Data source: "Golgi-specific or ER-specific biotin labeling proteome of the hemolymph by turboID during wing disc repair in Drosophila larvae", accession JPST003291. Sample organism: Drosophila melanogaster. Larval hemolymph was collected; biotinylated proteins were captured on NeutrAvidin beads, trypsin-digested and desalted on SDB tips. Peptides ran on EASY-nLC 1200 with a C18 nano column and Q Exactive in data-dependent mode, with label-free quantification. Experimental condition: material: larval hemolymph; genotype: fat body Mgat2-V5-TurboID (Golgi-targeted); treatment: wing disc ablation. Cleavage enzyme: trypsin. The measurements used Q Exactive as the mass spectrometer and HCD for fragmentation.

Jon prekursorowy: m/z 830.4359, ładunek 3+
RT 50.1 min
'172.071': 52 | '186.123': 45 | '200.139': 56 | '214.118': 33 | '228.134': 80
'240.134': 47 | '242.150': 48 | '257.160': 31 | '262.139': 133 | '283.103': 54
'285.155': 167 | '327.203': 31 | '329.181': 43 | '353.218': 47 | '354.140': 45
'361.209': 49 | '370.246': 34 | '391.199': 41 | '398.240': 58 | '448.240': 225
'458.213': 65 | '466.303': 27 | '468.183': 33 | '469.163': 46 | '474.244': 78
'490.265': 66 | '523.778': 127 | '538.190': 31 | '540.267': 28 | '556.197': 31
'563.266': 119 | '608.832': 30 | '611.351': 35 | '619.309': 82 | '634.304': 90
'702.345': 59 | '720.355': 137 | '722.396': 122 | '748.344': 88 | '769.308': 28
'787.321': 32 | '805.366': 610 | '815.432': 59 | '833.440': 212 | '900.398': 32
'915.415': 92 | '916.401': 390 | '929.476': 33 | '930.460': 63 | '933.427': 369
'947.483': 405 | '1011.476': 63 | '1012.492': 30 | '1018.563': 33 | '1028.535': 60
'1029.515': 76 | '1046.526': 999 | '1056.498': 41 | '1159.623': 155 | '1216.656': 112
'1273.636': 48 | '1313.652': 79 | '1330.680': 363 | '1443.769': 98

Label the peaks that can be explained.
| m/z | ion |
|---|---|
| 172.07 | internal-GN |
| 186.12 | internal-NV-CO |
| 200.14 | internal-IN-CO |
| 214.12 | internal-NV |
| 228.13 | internal-IN |
| 242.15 | internal-IQ |
| 262.14 | y2 |
| 285.16 | internal-LGN |
| 327.20 | internal-INV |
| 329.18 | internal-TIN |
| 361.21 | y3 |
| 391.20 | b3 |
| 398.24 | internal-LGNI |
| 448.24 | y4 |
| 458.21 | y9-H2O^2 |
| 474.24 | b8^2 |
| 490.27 | b4 |
| 523.78 | b9^2 |
| 563.27 | y5 |
| 608.83 | b11^2 |
| 619.31 | b5 |
| 634.30 | y6 |
| 702.35 | b6-H2O |
| 720.36 | b6 |
| 722.40 | b13^2 |
| 748.34 | y7 |
| 805.37 | y8 |
| 815.43 | b7-H2O |
| 833.44 | b7 |
| 915.42 | y9-H2O |
| 916.40 | y9-NH3 |
| 929.48 | b8-H2O |
| 930.46 | b8-NH3 |
| 933.43 | y9 |
| 947.48 | b8 |
| 1028.54 | b9-H2O |
| 1029.52 | b9-NH3 |
| 1216.66 | b11 |
| 1273.64 | y12 |

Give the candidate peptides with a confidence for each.
KFDVETINVLGNIIQGNADSVDK
Confidence: confident

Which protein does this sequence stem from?
Larval serum protein 2 (Lsp2, Q24388), residues 344 to 366.

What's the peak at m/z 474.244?
The ion b8^2 accounts for m/z 474.244: the first 8 residues (KFDVETIN), charge 2+.